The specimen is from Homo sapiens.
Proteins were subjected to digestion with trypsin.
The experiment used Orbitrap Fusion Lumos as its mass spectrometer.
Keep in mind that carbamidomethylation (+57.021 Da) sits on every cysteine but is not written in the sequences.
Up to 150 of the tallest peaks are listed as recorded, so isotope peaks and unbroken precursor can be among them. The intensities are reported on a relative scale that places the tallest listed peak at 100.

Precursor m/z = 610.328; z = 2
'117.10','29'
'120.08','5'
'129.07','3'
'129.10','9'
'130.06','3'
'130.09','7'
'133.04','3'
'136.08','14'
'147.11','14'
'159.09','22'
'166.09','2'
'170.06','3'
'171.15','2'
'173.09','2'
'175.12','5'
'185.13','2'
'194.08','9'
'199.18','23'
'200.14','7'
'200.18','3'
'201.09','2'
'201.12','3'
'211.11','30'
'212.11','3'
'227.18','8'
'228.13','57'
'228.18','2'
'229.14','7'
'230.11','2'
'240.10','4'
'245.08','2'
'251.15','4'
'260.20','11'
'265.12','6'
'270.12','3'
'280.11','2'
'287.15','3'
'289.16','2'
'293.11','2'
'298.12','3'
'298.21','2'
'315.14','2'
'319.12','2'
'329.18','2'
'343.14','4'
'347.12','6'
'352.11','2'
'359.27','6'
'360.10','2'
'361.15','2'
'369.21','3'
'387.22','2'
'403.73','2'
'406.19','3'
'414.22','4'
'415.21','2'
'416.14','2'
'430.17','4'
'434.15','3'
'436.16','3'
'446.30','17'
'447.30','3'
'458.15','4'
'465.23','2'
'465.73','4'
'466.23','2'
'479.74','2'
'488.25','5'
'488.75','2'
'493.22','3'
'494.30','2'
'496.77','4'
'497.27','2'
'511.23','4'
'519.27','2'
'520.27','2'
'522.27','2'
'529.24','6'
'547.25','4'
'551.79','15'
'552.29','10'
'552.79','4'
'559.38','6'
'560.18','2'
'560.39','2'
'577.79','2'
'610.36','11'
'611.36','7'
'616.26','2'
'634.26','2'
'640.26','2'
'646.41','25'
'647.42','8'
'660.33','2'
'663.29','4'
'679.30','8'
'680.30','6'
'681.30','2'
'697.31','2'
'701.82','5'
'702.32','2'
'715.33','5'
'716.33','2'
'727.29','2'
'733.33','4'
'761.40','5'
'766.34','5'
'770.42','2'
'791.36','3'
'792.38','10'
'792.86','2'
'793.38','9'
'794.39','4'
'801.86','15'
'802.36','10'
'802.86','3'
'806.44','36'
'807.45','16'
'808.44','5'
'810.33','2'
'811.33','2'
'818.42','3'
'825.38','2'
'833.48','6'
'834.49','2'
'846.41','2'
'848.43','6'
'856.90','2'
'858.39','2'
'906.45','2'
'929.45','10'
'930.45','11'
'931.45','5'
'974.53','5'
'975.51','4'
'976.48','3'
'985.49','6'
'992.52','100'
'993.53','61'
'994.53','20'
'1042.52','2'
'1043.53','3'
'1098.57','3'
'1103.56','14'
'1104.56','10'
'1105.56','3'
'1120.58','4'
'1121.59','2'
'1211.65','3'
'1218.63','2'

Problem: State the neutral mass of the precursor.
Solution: Computed: 1218.641 Da. Method: (m/z − 1.00728) × 2.

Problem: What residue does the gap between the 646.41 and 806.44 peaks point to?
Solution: The two peaks differ by 160.03; this matches cysteine (C) with carbamidomethylation, residue mass 160.03.

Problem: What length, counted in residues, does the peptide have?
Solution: Peptide length = 10 residues.

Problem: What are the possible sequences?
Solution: VQWCSLSVIK 0.99

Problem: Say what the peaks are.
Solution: 129.10 [y1-H2O]; 130.09 [y1-NH3]; 133.04 [immonium C(cam)]; 147.11 [y1]; 159.09 [immonium W]; 200.14 [a2]; 201.12 [int SL]; 211.11 [b2-NH3]; 228.13 [b2]; 229.14 [b2 iso1]; 260.20 [y2]; 287.15 [int QW-CO]; 315.14 [int QW]; 319.12 [int WC-CO]; 343.14 [int CSL-H2O]; 347.12 [int WC]; 359.27 [y3]; 361.15 [int CSL]; 387.22 [int SLSV]; 403.73 [y7^2]; 414.22 [b3]; 416.14 [int WCS-H2O]; 434.15 [int WCS]; 446.30 [y4]; 447.30 [y4 iso1]; 488.25 [y8-NH3^2]; 488.75 [y8-NH3^2 iso1]; 496.77 [y8^2]; 497.27 [y8^2 iso1]; 551.79 [y9-H2O^2]; 552.29 [y9-H2O^2 iso1]; 552.79 [y9-H2O^2 iso2]; 559.38 [y5]; 560.39 [y5 iso1]; 646.41 [y6]; 647.42 [y6 iso1]; 806.44 [y7]; 807.45 [y7 iso1]; 808.44 [y7 iso2]; 992.52 [y8]; 993.53 [y8 iso1]; 994.53 [y8 iso2]; 1103.56 [y9-NH3]; 1104.56 [y9-NH3 iso1]; 1105.56 [y9-NH3 iso2]; 1120.58 [y9]; 1121.59 [y9 iso1]
Another precursor seems to contribute: LLAEDDELHLCLACR (3+, m/z 609.96): 175.12 [y1]; 227.18 [b2]; 298.21 [b3]; 406.19 [y3]; 519.27 [y4]; 679.30 [y5]; 792.38 [y6]; 929.45 [y7]